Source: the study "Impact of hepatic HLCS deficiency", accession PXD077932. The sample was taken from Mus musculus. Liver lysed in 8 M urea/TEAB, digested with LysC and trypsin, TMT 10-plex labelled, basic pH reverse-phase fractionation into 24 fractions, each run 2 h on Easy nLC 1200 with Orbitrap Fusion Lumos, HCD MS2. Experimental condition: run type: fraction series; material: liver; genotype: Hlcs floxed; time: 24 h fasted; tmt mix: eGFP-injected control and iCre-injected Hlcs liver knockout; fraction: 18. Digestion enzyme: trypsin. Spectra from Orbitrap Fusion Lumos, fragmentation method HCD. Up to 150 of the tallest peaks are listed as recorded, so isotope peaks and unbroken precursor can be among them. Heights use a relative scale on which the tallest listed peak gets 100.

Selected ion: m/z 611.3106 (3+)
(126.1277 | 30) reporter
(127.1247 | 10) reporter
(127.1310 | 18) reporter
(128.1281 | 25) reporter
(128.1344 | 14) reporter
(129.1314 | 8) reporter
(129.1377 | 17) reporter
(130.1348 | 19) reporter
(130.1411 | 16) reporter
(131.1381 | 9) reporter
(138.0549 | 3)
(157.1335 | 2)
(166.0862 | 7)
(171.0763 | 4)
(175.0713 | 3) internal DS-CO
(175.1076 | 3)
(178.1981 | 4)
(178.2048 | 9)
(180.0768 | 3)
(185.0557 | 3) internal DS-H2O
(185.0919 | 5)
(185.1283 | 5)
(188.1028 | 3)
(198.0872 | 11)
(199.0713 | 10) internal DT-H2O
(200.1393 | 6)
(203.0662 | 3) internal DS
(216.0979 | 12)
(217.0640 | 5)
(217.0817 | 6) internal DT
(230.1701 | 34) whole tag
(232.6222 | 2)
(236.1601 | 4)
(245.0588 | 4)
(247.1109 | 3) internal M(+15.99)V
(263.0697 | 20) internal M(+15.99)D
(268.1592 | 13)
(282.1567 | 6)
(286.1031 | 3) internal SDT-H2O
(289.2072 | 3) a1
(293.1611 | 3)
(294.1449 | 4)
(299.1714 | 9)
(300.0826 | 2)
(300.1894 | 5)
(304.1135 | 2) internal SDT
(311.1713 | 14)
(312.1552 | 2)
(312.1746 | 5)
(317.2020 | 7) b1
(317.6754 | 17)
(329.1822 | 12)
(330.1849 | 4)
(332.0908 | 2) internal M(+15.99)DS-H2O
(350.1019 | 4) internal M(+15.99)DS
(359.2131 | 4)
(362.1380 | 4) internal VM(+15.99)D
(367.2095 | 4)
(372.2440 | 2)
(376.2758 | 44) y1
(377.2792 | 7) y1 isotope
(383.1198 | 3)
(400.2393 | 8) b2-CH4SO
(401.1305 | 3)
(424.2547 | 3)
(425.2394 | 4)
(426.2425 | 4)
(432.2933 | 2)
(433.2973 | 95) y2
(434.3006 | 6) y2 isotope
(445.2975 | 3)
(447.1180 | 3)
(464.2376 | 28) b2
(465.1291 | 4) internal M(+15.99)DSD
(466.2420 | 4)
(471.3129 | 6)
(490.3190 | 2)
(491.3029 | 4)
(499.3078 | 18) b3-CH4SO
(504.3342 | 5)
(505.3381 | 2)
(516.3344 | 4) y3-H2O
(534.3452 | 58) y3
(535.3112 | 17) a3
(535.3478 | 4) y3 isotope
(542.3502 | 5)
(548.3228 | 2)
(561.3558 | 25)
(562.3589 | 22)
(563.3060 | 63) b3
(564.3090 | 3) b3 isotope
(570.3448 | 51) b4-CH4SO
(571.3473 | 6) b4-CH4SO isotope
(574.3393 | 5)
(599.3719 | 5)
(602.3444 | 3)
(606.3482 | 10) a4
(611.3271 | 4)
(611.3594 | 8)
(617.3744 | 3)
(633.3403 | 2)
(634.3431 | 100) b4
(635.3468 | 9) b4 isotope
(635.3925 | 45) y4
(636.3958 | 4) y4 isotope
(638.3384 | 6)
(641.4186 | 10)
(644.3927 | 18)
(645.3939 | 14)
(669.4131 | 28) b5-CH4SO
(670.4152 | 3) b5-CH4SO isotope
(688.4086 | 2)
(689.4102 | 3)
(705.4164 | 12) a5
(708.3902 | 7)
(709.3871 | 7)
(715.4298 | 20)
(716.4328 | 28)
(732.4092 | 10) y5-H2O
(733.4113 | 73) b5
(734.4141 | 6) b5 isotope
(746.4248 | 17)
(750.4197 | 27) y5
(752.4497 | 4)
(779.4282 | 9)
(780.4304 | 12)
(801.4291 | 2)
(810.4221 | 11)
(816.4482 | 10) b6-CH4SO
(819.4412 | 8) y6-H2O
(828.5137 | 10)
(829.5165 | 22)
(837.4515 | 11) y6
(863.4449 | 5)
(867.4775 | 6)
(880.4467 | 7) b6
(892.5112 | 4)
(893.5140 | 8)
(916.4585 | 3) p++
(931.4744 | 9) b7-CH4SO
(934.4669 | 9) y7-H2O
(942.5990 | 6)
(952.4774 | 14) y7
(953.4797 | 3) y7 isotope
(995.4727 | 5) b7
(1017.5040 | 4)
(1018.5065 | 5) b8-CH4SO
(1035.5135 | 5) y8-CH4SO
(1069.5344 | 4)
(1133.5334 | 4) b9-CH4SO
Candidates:
#1 (+229.16)-SM(+15.99)VAVM(+15.99)DSDTTGK(+229.16) (0.99)
Theoretical neutral mass: 1830.9109 Da | Precursor mass error: -0.5 ppm | Explained intensity: 66% | Cleavages seen: 12 of 12 | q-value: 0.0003 | Source protein: Calpain small subunit 1 (Capns1, O88456) | Protein's organism: Mus musculus